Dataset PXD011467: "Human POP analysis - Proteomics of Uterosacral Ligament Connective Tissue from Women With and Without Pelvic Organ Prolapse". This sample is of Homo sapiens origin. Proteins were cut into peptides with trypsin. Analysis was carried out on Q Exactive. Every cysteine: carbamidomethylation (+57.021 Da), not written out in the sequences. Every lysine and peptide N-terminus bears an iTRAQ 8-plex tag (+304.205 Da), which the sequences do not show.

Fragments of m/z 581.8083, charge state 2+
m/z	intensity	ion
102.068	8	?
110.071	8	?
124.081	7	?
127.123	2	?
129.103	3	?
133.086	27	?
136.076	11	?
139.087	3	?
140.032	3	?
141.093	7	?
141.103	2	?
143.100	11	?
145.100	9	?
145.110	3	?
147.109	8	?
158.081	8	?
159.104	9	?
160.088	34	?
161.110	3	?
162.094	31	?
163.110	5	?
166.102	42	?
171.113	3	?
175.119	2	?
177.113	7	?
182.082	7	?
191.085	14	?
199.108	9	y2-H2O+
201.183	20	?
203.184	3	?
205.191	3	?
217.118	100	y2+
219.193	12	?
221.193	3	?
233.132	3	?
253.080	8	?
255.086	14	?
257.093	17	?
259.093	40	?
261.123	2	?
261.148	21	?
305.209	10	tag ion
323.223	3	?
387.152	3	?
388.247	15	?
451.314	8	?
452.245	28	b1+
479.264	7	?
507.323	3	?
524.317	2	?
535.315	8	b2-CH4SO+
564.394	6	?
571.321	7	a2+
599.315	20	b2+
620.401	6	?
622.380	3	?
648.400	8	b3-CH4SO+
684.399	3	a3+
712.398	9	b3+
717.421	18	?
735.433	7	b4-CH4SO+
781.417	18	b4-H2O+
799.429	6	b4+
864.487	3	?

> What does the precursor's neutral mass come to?
Using (m/z − 1.00728) × 2, the mass is 1161.602 Da.

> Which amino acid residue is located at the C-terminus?
That is threonine (T).

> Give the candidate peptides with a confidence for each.
* M[Oxidation]FLSFPT (prob. 98%)

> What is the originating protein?
Hemoglobin subunit alpha (HBA1, P69905), residues 33 to 39 (other genes whose proteins hold it: 1).